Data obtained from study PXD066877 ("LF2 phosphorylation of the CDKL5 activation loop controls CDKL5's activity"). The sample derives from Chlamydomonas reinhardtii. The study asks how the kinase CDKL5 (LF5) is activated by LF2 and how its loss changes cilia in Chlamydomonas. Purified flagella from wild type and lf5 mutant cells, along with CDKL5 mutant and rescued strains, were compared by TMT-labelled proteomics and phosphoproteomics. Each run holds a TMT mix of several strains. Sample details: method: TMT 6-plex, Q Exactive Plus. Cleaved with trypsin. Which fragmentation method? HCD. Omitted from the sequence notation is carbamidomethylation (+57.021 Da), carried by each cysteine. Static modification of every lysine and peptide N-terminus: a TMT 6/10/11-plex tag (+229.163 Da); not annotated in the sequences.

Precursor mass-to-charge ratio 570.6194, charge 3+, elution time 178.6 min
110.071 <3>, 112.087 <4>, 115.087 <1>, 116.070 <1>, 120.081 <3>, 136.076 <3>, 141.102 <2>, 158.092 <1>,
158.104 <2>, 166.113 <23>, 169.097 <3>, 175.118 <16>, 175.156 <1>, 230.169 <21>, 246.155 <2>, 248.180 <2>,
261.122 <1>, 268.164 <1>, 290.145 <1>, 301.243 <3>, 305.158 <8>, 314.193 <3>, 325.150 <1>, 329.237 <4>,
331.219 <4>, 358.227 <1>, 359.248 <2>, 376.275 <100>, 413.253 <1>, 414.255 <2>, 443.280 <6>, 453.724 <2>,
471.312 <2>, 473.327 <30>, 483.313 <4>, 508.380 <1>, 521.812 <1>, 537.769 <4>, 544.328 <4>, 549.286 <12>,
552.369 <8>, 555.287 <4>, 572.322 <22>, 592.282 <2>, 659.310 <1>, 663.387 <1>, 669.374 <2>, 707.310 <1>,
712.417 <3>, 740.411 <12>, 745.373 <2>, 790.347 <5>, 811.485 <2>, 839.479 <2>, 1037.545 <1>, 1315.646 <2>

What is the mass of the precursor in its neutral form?
1708.836 Da, calculated as (m/z − 1.00728) × 3.

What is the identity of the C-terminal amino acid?
Arginine, written R.

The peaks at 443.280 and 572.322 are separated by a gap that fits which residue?
Taking the difference yields 129.042, in agreement with glutamate (E), residue mass 129.043.

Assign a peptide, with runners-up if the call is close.
VNEPAVM(+15.99)DYDRR [0.99]

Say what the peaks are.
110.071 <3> [n/a], 112.087 <4> [imm(R-NH3)], 115.087 <1> [n/a], 116.070 <1> [n/a], 120.081 <3> [n/a], 136.076 <3> [imm(Y)], 141.102 <2> [n/a], 158.092 <1> [y(1)-NH3],
158.104 <2> [n/a], 166.113 <23> [y(2)^2], 169.097 <3> [n/a], 175.118 <16> [y(1)], 175.156 <1> [n/a], 230.169 <21> [cleaved tag], 246.155 <2> [n/a], 248.180 <2> [n/a],
261.122 <1> [n/a], 268.164 <1> [internal-PAV], 290.145 <1> [n/a], 301.243 <3> [a(1)], 305.158 <8> [y(4)^2], 314.193 <3> [y(2)-NH3], 325.150 <1> [n/a], 329.237 <4> [b(1)],
331.219 <4> [y(2)], 358.227 <1> [n/a], 359.248 <2> [n/a], 376.275 <100> [n/a], 413.253 <1> [n/a], 414.255 <2> [n/a], 443.280 <6> [b(2)], 453.724 <2> [n/a],
471.312 <2> [n/a], 473.327 <30> [n/a], 483.313 <4> [n/a], 508.380 <1> [n/a], 521.812 <1> [n/a], 537.769 <4> [n/a], 544.328 <4> [a(3)], 549.286 <12> [p-CH4SO^3],
552.369 <8> [n/a], 555.287 <4> [n/a], 572.322 <22> [b(3)], 592.282 <2> [y(4)-NH3], 659.310 <1> [n/a], 663.387 <1> [n/a], 669.374 <2> [b(4)], 707.310 <1> [y(5)-NH3],
712.417 <3> [a(5)], 740.411 <12> [b(5)], 745.373 <2> [n/a], 790.347 <5> [n/a], 811.485 <2> [a(6)], 839.479 <2> [b(6)], 1037.545 <1> [b(8)-CH4SO], 1315.646 <2> [n/a]

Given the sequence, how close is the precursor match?
The computed m/z is 570.6208; the error is therefore -2.4 ppm.